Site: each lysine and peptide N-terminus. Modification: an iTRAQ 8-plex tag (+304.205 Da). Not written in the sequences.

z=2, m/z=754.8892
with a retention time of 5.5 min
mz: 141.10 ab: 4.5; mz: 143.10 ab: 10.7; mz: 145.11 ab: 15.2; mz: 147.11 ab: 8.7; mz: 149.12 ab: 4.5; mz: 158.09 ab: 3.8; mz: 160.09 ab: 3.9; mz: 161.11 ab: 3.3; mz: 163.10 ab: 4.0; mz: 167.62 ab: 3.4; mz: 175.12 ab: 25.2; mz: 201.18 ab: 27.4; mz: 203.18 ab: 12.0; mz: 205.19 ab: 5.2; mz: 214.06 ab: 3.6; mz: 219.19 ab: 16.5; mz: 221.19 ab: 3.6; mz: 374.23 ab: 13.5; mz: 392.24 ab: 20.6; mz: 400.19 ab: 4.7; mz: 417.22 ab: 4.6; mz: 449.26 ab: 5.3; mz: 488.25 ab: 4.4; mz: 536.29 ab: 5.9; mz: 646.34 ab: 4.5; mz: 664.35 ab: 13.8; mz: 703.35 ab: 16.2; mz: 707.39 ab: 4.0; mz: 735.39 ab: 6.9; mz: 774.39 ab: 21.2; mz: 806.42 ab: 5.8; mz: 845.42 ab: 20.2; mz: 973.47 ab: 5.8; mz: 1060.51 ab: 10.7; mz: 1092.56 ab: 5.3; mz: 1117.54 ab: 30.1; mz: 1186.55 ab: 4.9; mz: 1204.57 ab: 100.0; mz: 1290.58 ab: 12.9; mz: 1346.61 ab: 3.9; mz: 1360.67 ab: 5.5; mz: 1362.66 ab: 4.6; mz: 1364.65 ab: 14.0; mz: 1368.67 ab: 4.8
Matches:
* SGSQAAGSAAGGQR | firm
PTMs: only the fixed ones; Formula: C52[13C]7H101N22[15N]O23; Calculated monoisotopic mass: 1507.7646 Da; Mass error: -0.5 ppm; Intensity explained: 43%; Cleavages seen: 10 of 13; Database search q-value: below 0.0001; Residues the ladder does not order: S8-A9, G11-Q13
Fragment annotation: 1117.54 y13; 175.12 y1; 774.39 y9; 392.24 b1; 845.42 y10; 703.35 y8; 664.35 b4; 1060.51 y12; 735.39 b5; 536.29 b3; 806.42 b6; 973.47 y11; 1092.56 b10; 449.26 b2; 400.19 y4-NH3; 417.22 y4; 646.34 y7; 488.25 y5; 707.39 a5; 158.09 y1-NH3

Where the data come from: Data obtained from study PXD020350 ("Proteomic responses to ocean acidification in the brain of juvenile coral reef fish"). The origin of the sample is Acanthochromis polyacanthus. Experimental condition: material: whole brain; time: juvenile, 5 weeks old; extract: protein, tryptic peptides, SCX fractionated; mixed channels: control and elevated CO2 (short-term, long-term, inter-generational) for sensitive and tolerant parental phenotypes. The digesting enzyme was trypsin. The instrument was Q Exactive HF.